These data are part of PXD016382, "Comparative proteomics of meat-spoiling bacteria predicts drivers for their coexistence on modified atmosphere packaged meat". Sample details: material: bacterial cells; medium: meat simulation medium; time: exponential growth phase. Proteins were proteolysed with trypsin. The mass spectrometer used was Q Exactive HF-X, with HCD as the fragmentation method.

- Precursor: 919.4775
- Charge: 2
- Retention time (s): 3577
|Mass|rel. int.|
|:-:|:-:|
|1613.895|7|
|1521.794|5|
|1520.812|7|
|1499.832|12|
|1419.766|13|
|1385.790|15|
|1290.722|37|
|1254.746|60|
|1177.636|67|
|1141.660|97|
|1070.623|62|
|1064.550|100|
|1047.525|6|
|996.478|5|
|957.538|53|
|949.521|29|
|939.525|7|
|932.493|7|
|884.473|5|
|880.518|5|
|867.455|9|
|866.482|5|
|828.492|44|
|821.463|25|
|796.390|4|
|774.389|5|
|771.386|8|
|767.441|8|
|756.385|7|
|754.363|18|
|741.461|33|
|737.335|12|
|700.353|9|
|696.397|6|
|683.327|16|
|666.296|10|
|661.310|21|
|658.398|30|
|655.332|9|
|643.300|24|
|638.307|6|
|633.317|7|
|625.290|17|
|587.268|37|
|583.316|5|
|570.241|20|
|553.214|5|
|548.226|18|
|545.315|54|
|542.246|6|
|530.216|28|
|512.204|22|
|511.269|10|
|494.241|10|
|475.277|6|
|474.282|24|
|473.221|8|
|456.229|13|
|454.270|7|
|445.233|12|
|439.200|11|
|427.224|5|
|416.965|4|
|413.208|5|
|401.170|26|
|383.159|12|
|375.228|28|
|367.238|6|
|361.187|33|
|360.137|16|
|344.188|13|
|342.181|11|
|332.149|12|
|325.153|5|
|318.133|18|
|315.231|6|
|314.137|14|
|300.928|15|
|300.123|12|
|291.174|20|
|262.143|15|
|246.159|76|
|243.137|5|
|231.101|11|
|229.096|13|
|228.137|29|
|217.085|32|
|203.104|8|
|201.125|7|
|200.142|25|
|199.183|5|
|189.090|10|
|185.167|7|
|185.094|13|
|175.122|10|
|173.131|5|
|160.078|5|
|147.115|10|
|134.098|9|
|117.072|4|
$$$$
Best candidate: SETTELIDQYLALDAR
How sure: 0.99
Precursor mass error: +16.3 ppm
Share of listed intensity explained: 42%
Bond coverage: 13 of 15
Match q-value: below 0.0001
Neutral mass: 1836.940 Da
Order taken from the database: S1-E2, A12-L13
Interpreted peaks: 175.122: y1 | 246.159: y2 | 361.187: y3 | 545.315: y5 | 658.398: y6 | 821.463: y7 | 949.521: y8 | 1064.550: y9 | 1177.636: y10 | 1290.722: y11 | 1419.766: y12 | 1520.812: y13 | 217.085: b2 | 318.133: b3 | 548.226: b5 | 661.310: b6 | 932.493: y8-NH3 | 1047.525: y9-NH3 | 300.123: b3-H2O | 401.170: b4-H2O | 530.216: b5-H2O | 643.300: b6-H2O | 756.385: b7-H2O | 189.090: a2 | 633.317: a6 | 314.137: internal-ETT-H2O | 332.149: internal-ETT | 344.188: internal-TEL | 445.233: internal-TTEL